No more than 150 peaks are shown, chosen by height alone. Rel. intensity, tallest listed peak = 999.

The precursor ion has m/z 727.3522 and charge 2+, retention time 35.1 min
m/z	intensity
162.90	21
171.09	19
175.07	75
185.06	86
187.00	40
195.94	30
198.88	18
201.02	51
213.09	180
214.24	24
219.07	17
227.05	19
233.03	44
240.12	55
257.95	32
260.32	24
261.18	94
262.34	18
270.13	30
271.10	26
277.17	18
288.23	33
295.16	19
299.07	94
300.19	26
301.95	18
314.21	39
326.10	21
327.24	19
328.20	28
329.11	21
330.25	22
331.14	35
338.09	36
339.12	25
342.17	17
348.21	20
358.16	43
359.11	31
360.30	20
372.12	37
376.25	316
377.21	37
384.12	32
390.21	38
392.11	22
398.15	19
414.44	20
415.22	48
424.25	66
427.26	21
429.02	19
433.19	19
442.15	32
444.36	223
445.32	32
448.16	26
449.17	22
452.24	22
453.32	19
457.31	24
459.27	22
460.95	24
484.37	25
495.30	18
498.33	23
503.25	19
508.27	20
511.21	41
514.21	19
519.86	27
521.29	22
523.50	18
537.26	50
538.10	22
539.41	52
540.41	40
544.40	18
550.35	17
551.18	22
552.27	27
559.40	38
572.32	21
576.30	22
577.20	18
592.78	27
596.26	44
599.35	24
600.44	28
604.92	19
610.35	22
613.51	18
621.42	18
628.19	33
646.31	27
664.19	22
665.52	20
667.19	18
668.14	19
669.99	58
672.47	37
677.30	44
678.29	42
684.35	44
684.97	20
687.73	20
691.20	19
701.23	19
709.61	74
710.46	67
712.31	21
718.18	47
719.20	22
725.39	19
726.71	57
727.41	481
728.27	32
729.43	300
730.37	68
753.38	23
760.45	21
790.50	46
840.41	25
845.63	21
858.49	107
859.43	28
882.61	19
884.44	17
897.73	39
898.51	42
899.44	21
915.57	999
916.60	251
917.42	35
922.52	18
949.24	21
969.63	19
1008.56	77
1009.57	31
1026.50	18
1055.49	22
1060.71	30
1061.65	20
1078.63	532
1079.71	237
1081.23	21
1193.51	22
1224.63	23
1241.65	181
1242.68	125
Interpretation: DPYYGEGLDGVIR
Confidence: 99%
Error: +0.9 ppm
Matched intensity: 50%
Bond coverage: 10 of 12
Residues whose order the peaks leave open: D1-P2, G10-V11
Peak labels: 175.07 y1, 185.06 a2, 213.09 b2, 288.23 y2, 358.16 b3-H2O, 376.25 b3, 377.21 b3 isotope, 444.36 y4, 445.32 y4 isotope, 521.29 b4-H2O, 559.40 y5, 596.26 b5, 672.47 y6, 729.43 y7, 730.37 y7 isotope, 858.49 y8, 859.43 y8 isotope, 898.51 y9-NH3, 899.44 y9-NH3 isotope, 915.57 y9, 916.60 y9 isotope, 1078.63 y10, 1079.71 y10 isotope, 1224.63 y11-NH3, 1241.65 y11, 1242.68 y11 isotope

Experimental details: Experimental condition: organism: enrichment culture (Acetobacterium wieringae and Comamonas sp.); material: cells; medium: H2/bicarbonate minimal medium; treatment: isoprene; time: 10 days. For digestion, trypsin was used. Measured on Orbitrap Fusion Lumos (HCD). Low-resolution MS/MS; allow 0.5 m/z on fragment masses.